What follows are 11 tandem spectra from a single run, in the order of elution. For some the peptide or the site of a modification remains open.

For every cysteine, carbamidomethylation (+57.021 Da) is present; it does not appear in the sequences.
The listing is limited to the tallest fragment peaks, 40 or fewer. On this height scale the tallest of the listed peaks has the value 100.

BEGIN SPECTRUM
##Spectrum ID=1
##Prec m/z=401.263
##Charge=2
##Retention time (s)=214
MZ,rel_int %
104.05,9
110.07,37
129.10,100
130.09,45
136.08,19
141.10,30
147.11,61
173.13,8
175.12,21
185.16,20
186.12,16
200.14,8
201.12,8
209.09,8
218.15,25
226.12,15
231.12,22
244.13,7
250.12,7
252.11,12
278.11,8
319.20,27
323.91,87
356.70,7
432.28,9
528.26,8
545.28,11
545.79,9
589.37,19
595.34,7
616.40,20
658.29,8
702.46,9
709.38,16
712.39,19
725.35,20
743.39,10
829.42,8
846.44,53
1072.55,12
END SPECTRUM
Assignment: KLGASVVK
Match confidence: weak, 45%
Runners-up: KILSNVK (very weak, 20%)
More than one peptide fits the precursor and some of the fragments.
Observed mass: 800.511 Da
Fragment annotation for the leading candidate:
129.10  y1-H2O+
130.09  y1-NH3+
147.11  y1+
432.28  y4+

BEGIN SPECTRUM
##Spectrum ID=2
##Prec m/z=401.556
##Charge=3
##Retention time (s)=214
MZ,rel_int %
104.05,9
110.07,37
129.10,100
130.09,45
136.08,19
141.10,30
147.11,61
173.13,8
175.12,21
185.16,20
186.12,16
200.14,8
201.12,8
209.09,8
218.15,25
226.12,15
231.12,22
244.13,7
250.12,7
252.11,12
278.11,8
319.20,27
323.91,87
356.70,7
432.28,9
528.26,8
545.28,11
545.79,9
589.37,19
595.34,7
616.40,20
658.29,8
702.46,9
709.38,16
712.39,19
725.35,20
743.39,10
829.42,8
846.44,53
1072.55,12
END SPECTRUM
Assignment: IDKHNYLTAK
Match confidence: very strong, 99%
Bond coverage: 8 of 9 | Observed mass: 1201.646 Da | Residues whose order the peaks leave open: D2-K3
Fragment annotation:
110.07  immonium H
129.10  y1-H2O+
130.09  y1-NH3+
136.08  immonium Y
147.11  y1+
200.14  y2-H2O+
201.12  a2+
218.15  y2+
244.13  int DK
250.12  int NY-CO
252.11  int HN
278.11  int NY
319.20  y3+
432.28  y4+
545.28  y9++
595.34  y5+
709.38  y6+
829.42  y7-NH3+
846.44  y7+
1072.55  y9-NH3+

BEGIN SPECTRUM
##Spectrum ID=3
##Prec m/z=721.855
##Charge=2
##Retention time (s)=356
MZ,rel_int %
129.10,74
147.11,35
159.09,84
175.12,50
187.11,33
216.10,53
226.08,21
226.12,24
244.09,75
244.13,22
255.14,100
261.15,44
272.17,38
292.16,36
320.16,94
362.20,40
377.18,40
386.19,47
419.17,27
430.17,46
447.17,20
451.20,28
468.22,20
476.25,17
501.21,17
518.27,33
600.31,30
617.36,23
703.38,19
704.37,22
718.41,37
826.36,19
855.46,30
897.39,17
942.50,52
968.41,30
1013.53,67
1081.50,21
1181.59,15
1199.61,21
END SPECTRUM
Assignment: NEWASHTAALTNK
Match confidence: very strong, 99%
Bond coverage: 11 of 12 | Observed mass: 1441.695 Da | Residues whose order the peaks leave open: N1-E2
Fragment annotation:
129.10  y1-H2O+
147.11  y1+
159.09  immonium W
216.10  a2+
226.08  b2-H2O+
244.09  b2+
244.13  y2-NH3+
261.15  y2+
362.20  y3+
430.17  b3+
501.21  b4+
600.31  y11++
617.36  y6+
718.41  y7+
826.36  b7+
855.46  y8+
897.39  b8+
942.50  y9+
968.41  b9+
1013.53  y10+
1081.50  b10+
1181.59  y11-H2O+
1199.61  y11+

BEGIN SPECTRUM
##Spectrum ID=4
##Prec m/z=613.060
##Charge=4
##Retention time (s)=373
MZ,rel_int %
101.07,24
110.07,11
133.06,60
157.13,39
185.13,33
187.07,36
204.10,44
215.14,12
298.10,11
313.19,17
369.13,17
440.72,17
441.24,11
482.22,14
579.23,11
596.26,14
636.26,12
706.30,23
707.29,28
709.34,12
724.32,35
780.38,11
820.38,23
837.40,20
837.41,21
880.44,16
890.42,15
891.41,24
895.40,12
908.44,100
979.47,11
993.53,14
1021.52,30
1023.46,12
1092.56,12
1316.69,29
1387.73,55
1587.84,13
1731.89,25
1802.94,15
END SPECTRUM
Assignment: ELSSTEAGSTVAGAALRPSHHSQR
Match confidence: weak, 60%
Observed mass: 2448.211 Da
Fragment annotation:
101.07  immonium Q
110.07  immonium H
215.14  a2+
313.19  int GAAL
1021.52  b21-H2O++
1316.69  y12+
1387.73  y13+
1587.84  y15+
1731.89  y17+
1802.94  y18+

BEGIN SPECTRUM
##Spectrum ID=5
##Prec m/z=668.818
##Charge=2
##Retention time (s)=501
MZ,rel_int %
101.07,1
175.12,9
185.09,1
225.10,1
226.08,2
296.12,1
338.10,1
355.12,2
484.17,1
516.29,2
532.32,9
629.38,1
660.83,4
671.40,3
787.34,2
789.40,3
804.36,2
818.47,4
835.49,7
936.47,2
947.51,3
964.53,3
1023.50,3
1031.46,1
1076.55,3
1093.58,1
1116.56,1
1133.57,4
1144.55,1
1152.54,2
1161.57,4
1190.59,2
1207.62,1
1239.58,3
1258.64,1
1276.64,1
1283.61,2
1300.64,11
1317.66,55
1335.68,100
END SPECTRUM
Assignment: PSESFCLAAQAR
Match confidence: strong, 90%
Bond coverage: 7 of 11 | Observed mass: 1335.621 Da | Residues whose order the peaks leave open: C6-L7, A8-A11
Fragment annotation:
101.07  immonium Q
175.12  y1+
185.09  b2+
296.12  b3-H2O+
516.29  y5+
789.40  y7+
936.47  y8+
1023.50  y9+
1152.54  y10+
1239.58  y11+

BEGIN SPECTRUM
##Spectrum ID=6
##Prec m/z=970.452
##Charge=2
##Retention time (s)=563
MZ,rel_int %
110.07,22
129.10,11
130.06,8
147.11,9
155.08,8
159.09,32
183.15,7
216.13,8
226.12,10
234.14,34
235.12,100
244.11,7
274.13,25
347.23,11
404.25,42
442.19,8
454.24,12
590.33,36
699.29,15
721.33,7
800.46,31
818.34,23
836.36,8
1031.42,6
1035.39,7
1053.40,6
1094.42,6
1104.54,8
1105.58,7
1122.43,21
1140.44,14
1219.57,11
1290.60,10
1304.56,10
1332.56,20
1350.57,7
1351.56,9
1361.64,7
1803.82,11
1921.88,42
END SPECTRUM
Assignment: HPGASEAADGCSPLWGLSK
Match confidence: very strong, 99%
Bond coverage: 11 of 18 | Observed mass: 1938.889 Da | Residues whose order the peaks leave open: H1-P2, G3-E6, G10-C11, P13-L14
Fragment annotation:
110.07  immonium H
129.10  y1-H2O+
147.11  y1+
155.08  int PG
159.09  immonium W
216.13  y2-H2O+
226.12  int PGA
234.14  y2+
235.12  b2+
244.11  int WG
274.13  b3-H2O+
347.23  y3+
404.25  y4+
442.19  int PGASE
454.24  int PLWG
590.33  y5+
721.33  b8+
800.46  y7+
818.34  b9-H2O+
836.36  b9+
1035.39  b11-H2O+
1053.40  b11+
1104.54  y10+
1122.43  b12-H2O+
1140.44  b12+
1219.57  y11+
1332.56  b14-H2O+
1350.57  b14+
1361.64  y13+

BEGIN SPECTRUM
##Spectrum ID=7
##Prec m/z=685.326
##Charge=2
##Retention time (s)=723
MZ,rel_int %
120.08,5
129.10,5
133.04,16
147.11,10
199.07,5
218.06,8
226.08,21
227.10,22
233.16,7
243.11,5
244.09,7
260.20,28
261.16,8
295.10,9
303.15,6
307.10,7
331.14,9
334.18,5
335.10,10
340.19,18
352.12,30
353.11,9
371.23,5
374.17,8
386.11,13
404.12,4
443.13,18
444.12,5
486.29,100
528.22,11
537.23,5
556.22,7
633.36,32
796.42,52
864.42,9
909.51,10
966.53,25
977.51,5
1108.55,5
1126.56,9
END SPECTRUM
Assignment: ENCGIYFPEIK
Match confidence: very strong, 99%
Bond coverage: 8 of 10 | Observed mass: 1368.637 Da | Residues whose order the peaks leave open: E1-N2, P8-E9
Fragment annotation:
120.08  immonium F
129.10  y1-H2O+
133.04  immonium C(cam)
147.11  y1+
218.06  int CG
226.08  b2-H2O+
227.10  int PE
244.09  b2+
260.20  y2+
331.14  int CGI
334.18  int GIY
340.19  int PEI
371.23  y3-H2O+
374.17  int FPE
386.11  b3-H2O+
404.12  b3+
443.13  b4-H2O+
444.12  b4-NH3+
486.29  y4+
537.23  int YFPE
556.22  b5-H2O+
633.36  y5+
796.42  y6+
909.51  y7+
966.53  y8+
1108.55  y9-H2O+
1126.56  y9+

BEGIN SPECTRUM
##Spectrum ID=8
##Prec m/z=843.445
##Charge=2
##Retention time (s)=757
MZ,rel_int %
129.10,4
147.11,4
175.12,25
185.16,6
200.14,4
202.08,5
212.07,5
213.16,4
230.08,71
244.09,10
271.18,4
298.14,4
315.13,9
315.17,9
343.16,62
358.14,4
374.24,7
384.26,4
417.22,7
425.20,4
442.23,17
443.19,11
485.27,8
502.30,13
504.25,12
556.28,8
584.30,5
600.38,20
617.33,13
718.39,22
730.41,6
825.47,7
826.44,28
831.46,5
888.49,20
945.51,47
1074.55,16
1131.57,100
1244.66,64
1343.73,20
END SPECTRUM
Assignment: DNIVLGEGGITLSGGQR
Match confidence: very strong, 99%
Bond coverage: 13 of 16 | Observed mass: 1684.875 Da | Residues whose order the peaks leave open: D1-N2, G14-Q16
Fragment annotation:
175.12  y1+
185.16  int IV-CO
202.08  a2+
212.07  b2-H2O+
213.16  int IV
230.08  b2+
244.09  int GEG
315.17  a3+
343.16  b3+
417.22  y4+
425.20  b4-NH3+
442.23  b4+
504.25  y5+
617.33  y6+
718.39  y7+
831.46  y8+
888.49  y9+
945.51  y10+
1074.55  y11+
1131.57  y12+
1244.66  y13+
1343.73  y14+

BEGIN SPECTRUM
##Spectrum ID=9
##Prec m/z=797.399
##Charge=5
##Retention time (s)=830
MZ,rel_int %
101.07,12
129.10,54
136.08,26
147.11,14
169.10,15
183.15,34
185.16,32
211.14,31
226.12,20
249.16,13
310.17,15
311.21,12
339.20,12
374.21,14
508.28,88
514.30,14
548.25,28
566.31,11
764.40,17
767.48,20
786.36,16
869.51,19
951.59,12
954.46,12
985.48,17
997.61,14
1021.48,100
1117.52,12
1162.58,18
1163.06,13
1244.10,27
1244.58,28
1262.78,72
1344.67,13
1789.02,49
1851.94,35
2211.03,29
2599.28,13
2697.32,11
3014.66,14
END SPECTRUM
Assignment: VLQNGGDKLETMPLYLEDDIRPDIKDDIYDPTYK
Match confidence: strong, 90%
Bond coverage: 9 of 33 | Observed mass: 3981.959 Da | Residues whose order the peaks leave open: V1-M12, P13-L14, E17-D19, I20-I28, Y29-D30, P31-T32
Fragment annotation:
101.07  immonium Q
129.10  y1-H2O+
136.08  immonium Y
147.11  y1+
185.16  a2+
310.17  y2+
374.21  int PLY
508.28  y4+
786.36  y6+
1162.58  y19++
1244.10  y20++
1851.94  y15+
2211.03  y18+
2697.32  y22+

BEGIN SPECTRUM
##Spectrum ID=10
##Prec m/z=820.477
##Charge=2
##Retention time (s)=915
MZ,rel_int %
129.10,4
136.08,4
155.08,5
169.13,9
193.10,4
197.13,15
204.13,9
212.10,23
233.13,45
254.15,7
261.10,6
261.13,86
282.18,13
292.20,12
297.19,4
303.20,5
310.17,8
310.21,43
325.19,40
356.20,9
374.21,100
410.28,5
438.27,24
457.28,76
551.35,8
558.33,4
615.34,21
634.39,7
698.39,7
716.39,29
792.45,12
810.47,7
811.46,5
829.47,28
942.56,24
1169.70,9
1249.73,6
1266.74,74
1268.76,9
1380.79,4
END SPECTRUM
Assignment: M[+15.9949]LLPNILLTGTPGVGK
Match confidence: very strong, 99%
Bond coverage: 10 of 15 | Observed mass: 1638.939 Da | Residues whose order the peaks leave open: M1-L2, P4-I6, P12-G13, G15-K16
Fragment annotation:
129.10  y1-H2O+
155.08  int PG
197.13  b2-CH4SO+
204.13  y2+
212.10  int PN
233.13  a2+
254.15  int PGV
261.13  b2+
303.20  y3+
310.21  b3-CH4SO+
325.19  int LPN
356.20  b3-H2O+
374.21  b3+
438.27  int LLPN
457.28  y5+
551.35  int PNILL
558.33  y6+
615.34  y7+
634.39  b6-CH4SO+
698.39  b6+
716.39  y8+
829.47  y9+
942.56  y10+
1266.74  y13+

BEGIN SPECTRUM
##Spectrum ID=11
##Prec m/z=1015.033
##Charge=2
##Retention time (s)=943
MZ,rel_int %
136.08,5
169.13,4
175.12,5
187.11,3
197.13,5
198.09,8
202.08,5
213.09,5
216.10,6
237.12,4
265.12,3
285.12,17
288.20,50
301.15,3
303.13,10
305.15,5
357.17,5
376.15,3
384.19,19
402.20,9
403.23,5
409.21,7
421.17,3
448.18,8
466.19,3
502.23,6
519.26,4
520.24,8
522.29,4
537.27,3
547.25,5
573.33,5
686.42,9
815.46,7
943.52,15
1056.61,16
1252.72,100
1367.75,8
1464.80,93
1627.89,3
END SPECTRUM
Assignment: VSNTYPDPVIQELAVDLR
Match confidence: very strong, 99%
Bond coverage: 14 of 17 | Observed mass: 2028.051 Da | Residues whose order the peaks leave open: V1-S2, P8-V9, A14-V15
Fragment annotation:
136.08  immonium Y
169.13  int PV-CO
175.12  y1+
187.11  b2+
197.13  int PV
198.09  int NT-H2O
202.08  int SN
213.09  int PD
216.10  int NT
237.12  int TY-CO
265.12  int TY
285.12  int SNT-H2O
288.20  y2+
301.15  b3+
303.13  int SNT
376.15  int YPD
384.19  b4-H2O+
402.20  b4+
403.23  y3+
409.21  int PDPV
466.19  int SNTY
522.29  int PDPVI
547.25  b5-H2O+
573.33  y5+
686.42  y6+
815.46  y7+
943.52  y8+
1056.61  y9+
1252.72  y11+
1367.75  y12+
1464.80  y13+

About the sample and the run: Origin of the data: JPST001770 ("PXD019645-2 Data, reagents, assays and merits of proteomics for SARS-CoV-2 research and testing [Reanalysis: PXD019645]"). Digestion was done with trypsin. Data acquired on Orbitrap Fusion Lumos.